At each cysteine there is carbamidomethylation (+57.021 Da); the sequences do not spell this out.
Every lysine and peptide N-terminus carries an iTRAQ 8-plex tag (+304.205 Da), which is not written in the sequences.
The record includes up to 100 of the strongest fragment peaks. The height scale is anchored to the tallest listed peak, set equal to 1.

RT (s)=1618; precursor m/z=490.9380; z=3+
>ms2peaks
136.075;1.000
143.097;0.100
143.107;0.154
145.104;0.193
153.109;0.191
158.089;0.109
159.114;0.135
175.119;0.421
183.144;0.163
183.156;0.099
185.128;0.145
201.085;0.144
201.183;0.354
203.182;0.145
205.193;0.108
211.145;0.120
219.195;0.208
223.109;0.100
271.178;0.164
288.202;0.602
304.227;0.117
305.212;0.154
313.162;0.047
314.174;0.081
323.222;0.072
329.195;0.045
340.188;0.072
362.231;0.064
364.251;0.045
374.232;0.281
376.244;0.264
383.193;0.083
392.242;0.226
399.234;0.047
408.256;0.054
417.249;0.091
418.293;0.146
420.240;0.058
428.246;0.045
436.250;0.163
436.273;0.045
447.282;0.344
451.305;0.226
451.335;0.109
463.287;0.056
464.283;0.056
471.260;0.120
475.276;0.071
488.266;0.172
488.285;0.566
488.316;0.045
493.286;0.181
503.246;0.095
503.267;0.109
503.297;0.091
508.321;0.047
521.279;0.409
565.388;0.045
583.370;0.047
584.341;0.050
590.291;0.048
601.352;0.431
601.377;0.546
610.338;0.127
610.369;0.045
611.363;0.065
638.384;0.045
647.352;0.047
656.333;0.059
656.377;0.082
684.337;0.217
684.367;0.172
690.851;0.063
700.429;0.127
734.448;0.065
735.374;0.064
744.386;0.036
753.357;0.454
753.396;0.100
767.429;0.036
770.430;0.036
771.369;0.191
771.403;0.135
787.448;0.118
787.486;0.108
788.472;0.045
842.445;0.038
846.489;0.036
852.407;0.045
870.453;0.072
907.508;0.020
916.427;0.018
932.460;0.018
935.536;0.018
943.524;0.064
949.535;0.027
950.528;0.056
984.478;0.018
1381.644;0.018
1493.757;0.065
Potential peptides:
- SEYSVIAELR, 99%
Molecular formula: C58[13C]7H107N16[15N]O21 | Theoretical neutral mass: 1469.8033 Da | Explained intensity: 49%
What each peak is:
* 136.075 = Y immonium
* 288.202 = y2
* 488.285 = y4
* 601.377 = y5
* 753.357 = b4-H2O
* 175.119 = y1
* 521.279 = b2
* 392.242 = b1
* 684.337 = b3
* 771.369 = b4
* 493.286 = a2
* 271.178 = y2-NH3
* 305.212 = whole tag
* 185.128 = internal-IA
* 201.085 = internal-AE
* 700.429 = y6
* 471.260 = y4-NH3
* 158.089 = y1-NH3
* 503.267 = b2-H2O
* 787.486 = y7
* 417.249 = y3
* 656.377 = a3
* 314.174 = internal-IAE
* 870.453 = b5
* 950.528 = y8
* 584.341 = y5-NH3
* 583.370 = y5-H2O
* 399.234 = y3-H2O
* 364.251 = a1
* 852.407 = b5-H2O
* 842.445 = a5
* 770.430 = y7-NH3

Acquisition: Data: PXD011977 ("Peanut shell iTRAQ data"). This one is from Arachis hypogaea. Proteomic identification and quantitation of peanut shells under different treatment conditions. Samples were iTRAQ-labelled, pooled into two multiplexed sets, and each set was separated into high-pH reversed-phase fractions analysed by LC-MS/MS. Recorded for this sample: run type: fraction series; material: shell; extract: high-pH reversed-phase peptide fraction; itraq channels: mixed treatment conditions. Proteolysis was carried out with trypsin. Spectrometer: TripleTOF 5600.